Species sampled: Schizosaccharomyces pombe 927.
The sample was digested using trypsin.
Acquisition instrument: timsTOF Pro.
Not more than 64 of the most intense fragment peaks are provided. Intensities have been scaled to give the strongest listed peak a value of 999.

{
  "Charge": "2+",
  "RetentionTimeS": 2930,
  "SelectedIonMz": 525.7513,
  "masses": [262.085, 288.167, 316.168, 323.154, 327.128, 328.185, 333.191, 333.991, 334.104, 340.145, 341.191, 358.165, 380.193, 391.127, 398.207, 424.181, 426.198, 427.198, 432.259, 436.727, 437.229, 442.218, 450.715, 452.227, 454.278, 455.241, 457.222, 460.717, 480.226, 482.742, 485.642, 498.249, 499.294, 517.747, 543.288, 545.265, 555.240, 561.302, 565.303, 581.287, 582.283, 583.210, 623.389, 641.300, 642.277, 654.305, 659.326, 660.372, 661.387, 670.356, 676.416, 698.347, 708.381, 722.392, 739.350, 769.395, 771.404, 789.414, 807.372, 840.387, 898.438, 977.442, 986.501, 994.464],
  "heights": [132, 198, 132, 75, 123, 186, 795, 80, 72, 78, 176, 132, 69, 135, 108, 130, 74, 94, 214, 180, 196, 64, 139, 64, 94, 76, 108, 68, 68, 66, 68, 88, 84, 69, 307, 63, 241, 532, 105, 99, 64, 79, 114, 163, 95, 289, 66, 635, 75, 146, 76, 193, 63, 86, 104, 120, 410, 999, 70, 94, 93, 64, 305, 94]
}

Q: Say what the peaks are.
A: 333.191 = y2; 432.259 = y3; 561.302 = y4; 660.372 = y5; 789.414 = y6; 262.085 = b3; 391.127 = b4; 316.168 = y2-NH3; 543.288 = y4-H2O; 771.404 = y6-H2O; 327.128 = b4-CH4SO; 426.198 = b5-CH4SO; 555.240 = b6-CH4SO; 654.305 = b7-CH4SO; 840.387 = b8-CH4SO; 328.185 = int VEV; 334.104 = int GM[+15.9949]E

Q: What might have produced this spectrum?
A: GGM[+15.9949]EVEVWK
Match confidence: 99%
Other contenders: none

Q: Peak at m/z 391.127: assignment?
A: m/z 391.127 = b4; the first 4 residues (GGME), charge 1+.

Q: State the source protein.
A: Probable acyl-CoA desaturase (SPCC1281.06c, O94523), residues 434 to 442.

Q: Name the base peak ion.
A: Assignment for m/z 789.414: y6, i.e. the last 6 residues (EVEVWK), charge 1+.